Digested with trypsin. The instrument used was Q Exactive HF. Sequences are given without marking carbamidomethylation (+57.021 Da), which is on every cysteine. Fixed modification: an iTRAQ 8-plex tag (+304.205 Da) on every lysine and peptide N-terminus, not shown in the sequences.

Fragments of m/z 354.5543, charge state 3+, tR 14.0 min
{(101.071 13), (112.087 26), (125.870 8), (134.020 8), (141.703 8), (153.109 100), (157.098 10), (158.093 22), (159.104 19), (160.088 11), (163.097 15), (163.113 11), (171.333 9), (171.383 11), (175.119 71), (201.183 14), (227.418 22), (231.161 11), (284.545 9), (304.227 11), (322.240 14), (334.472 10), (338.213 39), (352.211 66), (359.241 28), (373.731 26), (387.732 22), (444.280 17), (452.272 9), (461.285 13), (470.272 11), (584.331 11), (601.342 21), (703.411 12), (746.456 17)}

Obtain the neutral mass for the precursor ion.
In daltons, 1060.641, from (m/z − 1.00728) × 3.

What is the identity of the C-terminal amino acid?
Arginine, i.e. R.

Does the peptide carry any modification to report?
No modifications to list.

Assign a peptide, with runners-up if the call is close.
RGGQALR
Chance of being right: 85%

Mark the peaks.
175.119: y1
352.211: b4²⁺
359.241: y3
112.087: imm(R-NH3)
158.093: y1-NH3
387.732: b5²⁺
601.342: y6
444.280: b6²⁺
101.071: imm(Q)
703.411: b4
231.161: b1²⁺
470.272: y4-NH3

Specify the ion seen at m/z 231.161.
The signal at m/z 231.161 corresponds to b1²⁺, namely the first residue (R), charge 2+.